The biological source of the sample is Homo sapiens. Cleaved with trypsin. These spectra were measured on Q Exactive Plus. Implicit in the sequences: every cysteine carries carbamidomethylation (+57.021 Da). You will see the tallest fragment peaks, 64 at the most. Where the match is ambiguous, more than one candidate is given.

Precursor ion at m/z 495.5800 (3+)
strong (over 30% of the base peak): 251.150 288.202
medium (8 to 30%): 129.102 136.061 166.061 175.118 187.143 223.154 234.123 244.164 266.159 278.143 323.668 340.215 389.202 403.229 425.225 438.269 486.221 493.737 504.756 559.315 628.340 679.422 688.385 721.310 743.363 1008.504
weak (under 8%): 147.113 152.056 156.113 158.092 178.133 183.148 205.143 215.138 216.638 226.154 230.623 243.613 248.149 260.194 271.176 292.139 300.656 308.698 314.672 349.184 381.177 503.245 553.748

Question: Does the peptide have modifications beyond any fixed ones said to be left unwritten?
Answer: Yes, specifically phosphorylation on S8.

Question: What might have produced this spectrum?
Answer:
1. LHKPPADS(ph)GVDLR | 99%

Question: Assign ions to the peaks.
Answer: {"y2": 288.202, "b2": 251.150, "y10-H3PO4(2+)": 504.756, "y6-H3PO4": 628.340, "y7-H3PO4": 743.363, "y10-H3PO4": 1008.504, "int(HK)": 266.159, "a2": 223.154, "y1": 175.118, "y5": 559.315, "y3": 403.229, "int(PPAD)": 381.177, "int(KP)": 226.154, "y2-NH3": 271.176, "y10(2+)": 553.748, "y6-H3PO4(2+)": 314.672, "y1-NH3": 158.092}

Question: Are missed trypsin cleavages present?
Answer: No missed sites.

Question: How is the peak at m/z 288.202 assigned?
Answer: The signal at m/z 288.202 corresponds to y2, namely the last 2 residues (LR), charge 1+.